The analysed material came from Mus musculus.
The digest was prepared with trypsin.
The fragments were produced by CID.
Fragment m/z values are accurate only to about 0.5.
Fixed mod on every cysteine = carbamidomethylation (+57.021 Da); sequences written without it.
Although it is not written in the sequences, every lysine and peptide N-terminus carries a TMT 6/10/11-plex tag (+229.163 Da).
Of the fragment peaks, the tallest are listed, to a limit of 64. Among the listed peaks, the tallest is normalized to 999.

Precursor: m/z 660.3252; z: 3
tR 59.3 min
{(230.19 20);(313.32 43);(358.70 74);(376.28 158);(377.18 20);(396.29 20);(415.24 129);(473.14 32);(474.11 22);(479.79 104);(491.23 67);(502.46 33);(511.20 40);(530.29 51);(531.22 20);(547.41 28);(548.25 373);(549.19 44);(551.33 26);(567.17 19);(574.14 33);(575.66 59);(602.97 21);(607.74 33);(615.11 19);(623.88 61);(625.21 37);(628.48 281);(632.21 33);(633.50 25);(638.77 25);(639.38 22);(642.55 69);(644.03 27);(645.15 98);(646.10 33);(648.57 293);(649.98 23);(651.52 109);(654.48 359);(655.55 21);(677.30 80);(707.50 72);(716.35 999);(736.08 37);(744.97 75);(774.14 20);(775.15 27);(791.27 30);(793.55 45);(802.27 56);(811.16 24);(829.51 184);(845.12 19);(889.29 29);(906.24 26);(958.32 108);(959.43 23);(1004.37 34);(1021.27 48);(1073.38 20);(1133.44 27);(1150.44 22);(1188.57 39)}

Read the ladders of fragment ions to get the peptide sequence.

Precursor m/z 660.3252 at 3+ works out to 1977.954 Da neutral mass.

y series read C-terminus first; origin at water plus a proton (19.018):
y1 376.28: +357.26 = K(+229.16)
y2 491.23: +114.95 = D
y3 548.25: +57.02 = G
y4 677.30: +129.05 = E
y5 791.27: +113.97 = N
y6 906.24: +114.97 = D
y7 1021.27: +115.03 = D
y8 1150.44: +129.17 = E
Subtract the last y ion from the whole peptide (MH+): 828.52 = unidentified residues

b ladder, read from the N-terminal end, beginning with a proton (1.007):
b? 574.14: +573.13 = unidentified residues
b? 645.15: +71.01 = A
b? 829.51: +184.36 = a gap that could be A + L/I, or P + S
b? 958.32: +128.81 = E
b? 1073.38: +115.06 = D
b? 1188.57: +115.19 = D

That gives [573.13]A[184.36]EDDNEGDK; these steps do not settle the rest.

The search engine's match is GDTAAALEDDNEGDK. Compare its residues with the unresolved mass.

[TMT6plex]-GDTA weighs 573.296, for the gap of 573.13.
AL weighs 184.121, for the gap of 184.36.
Its calculated mass is 1977.953 Da, and the precursor gives 1977.954.

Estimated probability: 99%
Peak annotations:
376.28	y1
491.23	y2
548.25	y3
677.30	y4
791.27	y5
906.24	y6
1021.27	y7
511.20	y7 2+
1150.44	y8
575.66	y8 2+
632.21	y9 2+
574.14	b4
645.15	b5
829.51	b7
415.24	b7 2+
958.32	b8
479.79	b8 2+
1073.38	b9
1188.57	b10
651.52	b11 2+
744.97	b13 2+
802.27	b14 2+
530.29	y3-H2O
716.35	b6 or b12 2+
654.48	precursor-H2O 3+
377.18	y1 iso1
531.22	y3-H2O iso1
549.19	y3 iso1
646.10	b5 iso1
959.43	b8 iso1